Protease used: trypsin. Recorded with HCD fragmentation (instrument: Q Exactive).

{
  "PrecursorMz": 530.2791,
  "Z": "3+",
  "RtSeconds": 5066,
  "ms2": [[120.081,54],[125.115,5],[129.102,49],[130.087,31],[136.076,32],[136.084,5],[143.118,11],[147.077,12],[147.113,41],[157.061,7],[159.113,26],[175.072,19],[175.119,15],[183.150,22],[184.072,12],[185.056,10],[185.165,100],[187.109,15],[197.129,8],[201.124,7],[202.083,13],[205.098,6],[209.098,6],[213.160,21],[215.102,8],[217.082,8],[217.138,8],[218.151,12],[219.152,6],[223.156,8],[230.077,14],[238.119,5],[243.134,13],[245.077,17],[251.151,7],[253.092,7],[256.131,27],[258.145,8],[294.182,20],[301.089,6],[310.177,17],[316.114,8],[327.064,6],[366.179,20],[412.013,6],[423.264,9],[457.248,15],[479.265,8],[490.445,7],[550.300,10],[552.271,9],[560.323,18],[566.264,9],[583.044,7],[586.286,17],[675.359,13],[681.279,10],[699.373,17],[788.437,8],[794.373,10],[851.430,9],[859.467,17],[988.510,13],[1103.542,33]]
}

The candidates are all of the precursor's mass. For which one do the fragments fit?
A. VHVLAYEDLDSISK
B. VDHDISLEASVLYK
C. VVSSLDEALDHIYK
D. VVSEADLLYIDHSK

Answer: C
Number of matched b and y ions: 1 for A, 4 for B, 10 for C and 1 for D.

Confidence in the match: very strong
Annotated peaks:
mz,ion
147.113,y1
310.177,y2
423.264,y3
560.323,y4
675.359,y5
788.437,y6
859.467,y7
988.510,y8
1103.542,y9
552.271,y9^2
129.102,y1-H2O
130.087,y1-NH3
147.077,y2-NH3^2
316.114,internal-DEA
366.179,internal-LDH
479.265,internal-LDHI
136.076,immonium Y